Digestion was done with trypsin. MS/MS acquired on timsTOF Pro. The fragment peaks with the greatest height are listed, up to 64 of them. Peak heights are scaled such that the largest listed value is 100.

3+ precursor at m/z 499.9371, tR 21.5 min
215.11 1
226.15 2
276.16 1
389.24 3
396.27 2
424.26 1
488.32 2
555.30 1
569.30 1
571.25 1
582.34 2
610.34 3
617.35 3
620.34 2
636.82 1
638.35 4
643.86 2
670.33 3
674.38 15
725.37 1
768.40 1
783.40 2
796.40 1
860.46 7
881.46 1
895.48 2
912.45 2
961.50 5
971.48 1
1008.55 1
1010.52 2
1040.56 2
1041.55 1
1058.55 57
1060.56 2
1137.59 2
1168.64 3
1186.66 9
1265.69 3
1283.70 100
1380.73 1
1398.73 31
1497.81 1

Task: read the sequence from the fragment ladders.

In neutral form, the 3+ precursor at m/z 499.9371 has a mass of 1496.789 Da.

For the y series, read from the C-terminus and start from water plus a proton (19.018):
y 389.24: +370.22 = residues not identified by this step
y 488.32: +99.08 = V
y 617.35: +129.03 = E
y 674.38: +57.03 = G
y 860.46: +186.08 = W
y 961.50: +101.04 = T
y 1058.55: +97.05 = P
y 1186.66: +128.11 = K
y 1283.70: +97.04 = P
y 1398.73: +115.03 = D
Delta (MH+ - last y): 99.07 = V

Beginning at a proton (1.007), read the b ions from the N-terminus:
b 638.35: +637.34 = residues not identified by this step
b 881.46: +243.11 = perhaps D + K, or G + W (order unknown)

So far the sequence reads VDPKPTWGEV(370.22 Da), with masses in place of the unread parts.

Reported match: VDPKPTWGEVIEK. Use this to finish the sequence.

- IEK: calculated 370.222, observed 370.22
Calculated mass 1496.787 Da; observed 1496.789 Da.

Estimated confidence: near certain, 99%
Peak assignments: y(3)+ at 389.24; int. PKPT at 424.26; y(4)+ at 488.32; int. PTWGE at 571.25; int. PKPTW at 610.34; y(5)+ at 617.35; b(6)-H2O+ at 620.34; b(6)+ at 638.35; y(6)+ at 674.38; y(7)+ at 860.46; b(8)+ at 881.46; y(8)+ at 961.50; y(9)+ at 1058.55; y(10)-H2O+ at 1168.64; y(10)+ at 1186.66; y(11)-H2O+ at 1265.69; y(11)+ at 1283.70; y(12)-H2O+ at 1380.73; y(12)+ at 1398.73; parent+ at 1497.81